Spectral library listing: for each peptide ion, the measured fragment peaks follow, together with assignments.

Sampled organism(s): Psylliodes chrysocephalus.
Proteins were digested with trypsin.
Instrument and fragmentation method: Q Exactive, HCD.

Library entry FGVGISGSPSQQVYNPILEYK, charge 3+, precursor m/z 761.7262
mz[173.128]=238 (IS-CO internal)
mz[183.149]=111 (PI-CO internal)
mz[201.123]=220 (IS internal)
mz[205.097]=178 (b2+)
mz[211.144]=96 (PI internal)
mz[251.122]=96
mz[263.139]=861 (VY internal)
mz[278.113]=173 (YN internal)
mz[295.140]=106 (PSQ-H2O internal)
mz[304.165]=105 (b3+)
mz[310.176]=297 (y2+)
mz[313.150]=181 (PSQ internal)
mz[361.187]=170 (b4+)
mz[381.723]=108 (y6++)
mz[421.206]=114 (y3-H2O+)
mz[439.219]=169 (y3+)
mz[441.209]=232 (PSQQ internal)
mz[446.275]=305 (a5+)
mz[453.271]=173 (PILE internal)
mz[474.272]=314 (b5+)
mz[500.250]=94
mz[540.280]=97 (PSQQV internal)
mz[552.302]=273 (y4+)
mz[573.278]=100
mz[611.356]=103
mz[672.295]=133
mz[687.347]=197 (b8-H2O+)
mz[705.356]=201 (b8+)
mz[730.378]=141
mz[871.428]=131 (b10-H2O+)
mz[876.481]=430 (y7+)
mz[983.502]=112
mz[1000.434]=136
mz[1017.497]=134 (b11+)
mz[1039.546]=999 (y8+)
mz[1078.623]=173
mz[1138.613]=318 (y9+)
mz[1145.559]=216 (b12+)
mz[1259.528]=188
mz[1266.665]=125 (y10+)
Estimated confidence: 99%

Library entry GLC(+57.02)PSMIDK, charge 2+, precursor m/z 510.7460
mz[72.081]=52
mz[86.097]=472 (imm(L/I))
mz[120.081]=95
mz[129.102]=117 (y1-H2O+)
mz[133.043]=999 (imm(C(cam)))
mz[136.075]=64
mz[143.118]=728 (a2+)
mz[147.113]=126 (y1+)
mz[171.113]=223 (b2+)
mz[173.128]=55
mz[175.119]=110
mz[186.124]=144
mz[188.140]=62
mz[201.123]=225
mz[214.119]=53
mz[231.113]=140
mz[249.123]=163
mz[259.107]=61
mz[262.140]=124 (y2+)
mz[288.135]=49
mz[303.146]=55 (a3+)
mz[316.132]=98 (PSM internal)
mz[331.143]=147 (b3+)
mz[345.677]=55 (y6++)
mz[375.223]=73 (y3+)
mz[401.219]=167
mz[416.687]=136 (y7-H2O++)
mz[425.693]=311 (y7++)
mz[429.217]=75 (PSMI internal)
mz[446.223]=296
mz[544.244]=67 (PSMID internal)
mz[557.256]=139
mz[575.267]=120
mz[593.295]=69 (y5+)
mz[690.349]=490 (y6+)
mz[745.369]=162
mz[772.407]=65
mz[791.369]=60
mz[806.459]=94
mz[850.378]=158 (y7+)
Estimated confidence: 99%

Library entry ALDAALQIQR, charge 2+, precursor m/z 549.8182
mz[86.097]=999 (imm(L/I))
mz[120.081]=317
mz[129.102]=160
mz[136.076]=157
mz[141.102]=115
mz[157.133]=488 (a2+)
mz[169.097]=113
mz[171.149]=316
mz[173.128]=233
mz[175.119]=319 (y1+)
mz[183.112]=152
mz[185.128]=206 (b2+)
mz[199.146]=140
mz[199.180]=757
mz[200.103]=164
mz[201.123]=223
mz[213.087]=112
mz[217.136]=116
mz[227.175]=736
mz[228.134]=131
mz[284.123]=154
mz[285.127]=157
mz[300.154]=186 (b3+)
mz[313.187]=175 (ALQ internal)
mz[314.674]=212
mz[340.259]=246
mz[404.200]=208
mz[408.232]=135
mz[432.192]=151
mz[478.237]=186
mz[531.271]=147
mz[532.252]=221
mz[544.320]=136 (y4+)
mz[628.341]=746
mz[657.403]=189 (y5+)
mz[728.440]=130 (y6+)
mz[759.383]=190
mz[799.480]=142 (y7+)
mz[872.466]=314
mz[914.505]=282 (y8+)
Estimated confidence: 99%

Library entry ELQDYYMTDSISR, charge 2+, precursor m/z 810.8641
mz[120.081]=76
mz[129.102]=73
mz[136.076]=339 (imm(Y))
mz[175.119]=113 (y1+)
mz[197.128]=214
mz[213.158]=76
mz[215.139]=488 (a2+)
mz[225.123]=218 (b2-H2O+)
mz[234.124]=112
mz[242.149]=104 (LQ internal)
mz[243.132]=174 (b2+)
mz[244.093]=357 (QD internal)
mz[258.160]=90
mz[262.117]=124
mz[262.150]=127 (y2+)
mz[286.154]=81
mz[293.113]=119
mz[353.182]=373 (b3-H2O+)
mz[375.195]=81
mz[407.154]=97 (QDY internal)
mz[415.197]=117
mz[422.202]=88
mz[451.182]=90
mz[462.267]=360 (y4+)
mz[468.209]=535 (b4-H2O+)
mz[486.219]=102 (b4+)
mz[577.294]=220 (y5+)
mz[631.272]=105 (b5-H2O+)
mz[678.341]=520 (y6+)
mz[680.794]=225 (y11-H2O++)
mz[792.358]=96 (y7-NH3+)
mz[901.447]=92
mz[970.003]=130
mz[972.445]=999 (y8+)
mz[1128.590]=118
mz[1129.577]=68
mz[1135.509]=398 (y9+)
mz[1250.534]=628 (y10+)
mz[1361.594]=86
mz[1378.590]=157 (y11+)
Estimated confidence: 99%